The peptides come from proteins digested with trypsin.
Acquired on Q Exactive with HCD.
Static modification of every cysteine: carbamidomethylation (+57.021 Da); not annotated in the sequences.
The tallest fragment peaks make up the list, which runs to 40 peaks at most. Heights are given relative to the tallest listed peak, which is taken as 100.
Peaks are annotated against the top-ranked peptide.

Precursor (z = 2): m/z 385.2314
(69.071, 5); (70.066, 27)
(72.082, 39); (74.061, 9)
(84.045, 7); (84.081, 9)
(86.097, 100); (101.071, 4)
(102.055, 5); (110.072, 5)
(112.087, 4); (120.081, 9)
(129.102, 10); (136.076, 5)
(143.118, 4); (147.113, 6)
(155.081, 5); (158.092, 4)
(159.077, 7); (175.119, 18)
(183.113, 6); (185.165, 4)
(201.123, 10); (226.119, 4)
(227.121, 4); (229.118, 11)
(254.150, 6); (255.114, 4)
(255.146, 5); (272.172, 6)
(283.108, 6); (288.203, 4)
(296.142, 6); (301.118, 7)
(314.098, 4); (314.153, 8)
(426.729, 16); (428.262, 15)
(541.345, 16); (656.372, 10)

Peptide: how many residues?
7 residues in total.

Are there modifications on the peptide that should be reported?
None to report.

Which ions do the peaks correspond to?
ion	m/z
L/I immonium	86.10
V immonium	72.08
P immonium	70.07
y1	175.12
y5	541.35
y4	428.26
b2	229.12
a2	201.12
y6	656.37
y2	272.17
int(GVP)	254.15
y2-NH3	255.15
R-NH3 immonium	112.09
y1-NH3	158.09

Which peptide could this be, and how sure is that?
IDIGVPR
Assignment confidence: 0.99
Alternative assignments: none close

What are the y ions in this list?
y1, y2, y4, y5 and y6.